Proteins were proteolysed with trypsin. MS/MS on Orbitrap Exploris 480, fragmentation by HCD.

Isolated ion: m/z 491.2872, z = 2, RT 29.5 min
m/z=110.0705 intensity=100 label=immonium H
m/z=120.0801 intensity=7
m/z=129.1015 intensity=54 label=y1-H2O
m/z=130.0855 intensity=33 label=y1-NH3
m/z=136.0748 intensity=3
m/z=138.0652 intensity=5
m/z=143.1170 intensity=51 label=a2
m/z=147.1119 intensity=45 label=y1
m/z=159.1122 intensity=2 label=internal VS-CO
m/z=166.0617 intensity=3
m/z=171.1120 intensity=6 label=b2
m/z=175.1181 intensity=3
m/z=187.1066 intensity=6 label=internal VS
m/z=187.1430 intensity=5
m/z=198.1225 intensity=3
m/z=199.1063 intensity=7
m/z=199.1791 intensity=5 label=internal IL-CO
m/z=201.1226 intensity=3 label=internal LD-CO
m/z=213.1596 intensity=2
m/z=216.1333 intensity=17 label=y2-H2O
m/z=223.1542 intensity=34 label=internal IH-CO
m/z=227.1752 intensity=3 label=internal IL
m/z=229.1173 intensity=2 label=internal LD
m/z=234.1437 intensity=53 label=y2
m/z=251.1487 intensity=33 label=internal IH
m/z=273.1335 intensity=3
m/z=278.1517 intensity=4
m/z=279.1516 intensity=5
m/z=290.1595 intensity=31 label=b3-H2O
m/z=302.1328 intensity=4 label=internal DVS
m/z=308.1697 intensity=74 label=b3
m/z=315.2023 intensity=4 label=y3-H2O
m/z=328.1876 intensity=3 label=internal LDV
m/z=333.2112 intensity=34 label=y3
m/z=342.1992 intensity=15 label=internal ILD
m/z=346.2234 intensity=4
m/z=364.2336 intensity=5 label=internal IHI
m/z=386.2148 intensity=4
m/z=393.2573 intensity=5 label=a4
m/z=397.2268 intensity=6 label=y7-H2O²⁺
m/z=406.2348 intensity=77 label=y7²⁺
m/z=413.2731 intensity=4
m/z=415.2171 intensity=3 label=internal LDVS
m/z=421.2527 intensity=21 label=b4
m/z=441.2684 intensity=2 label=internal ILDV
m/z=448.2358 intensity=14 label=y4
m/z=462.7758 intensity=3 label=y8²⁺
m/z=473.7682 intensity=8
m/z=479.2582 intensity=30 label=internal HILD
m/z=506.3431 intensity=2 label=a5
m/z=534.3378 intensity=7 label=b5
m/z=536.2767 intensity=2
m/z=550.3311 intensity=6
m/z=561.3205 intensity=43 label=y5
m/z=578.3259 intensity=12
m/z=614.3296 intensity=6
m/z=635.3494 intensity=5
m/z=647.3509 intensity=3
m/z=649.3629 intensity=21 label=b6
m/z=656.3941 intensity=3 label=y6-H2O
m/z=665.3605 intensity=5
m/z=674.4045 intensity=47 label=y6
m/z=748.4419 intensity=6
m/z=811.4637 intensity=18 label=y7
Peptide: GIHILDVSK [secure]
Molecular formula: C44H76N12O13
Error: -5.7 ppm
Bond coverage: 8 of 8
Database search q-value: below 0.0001
Residues the ladder does not order: none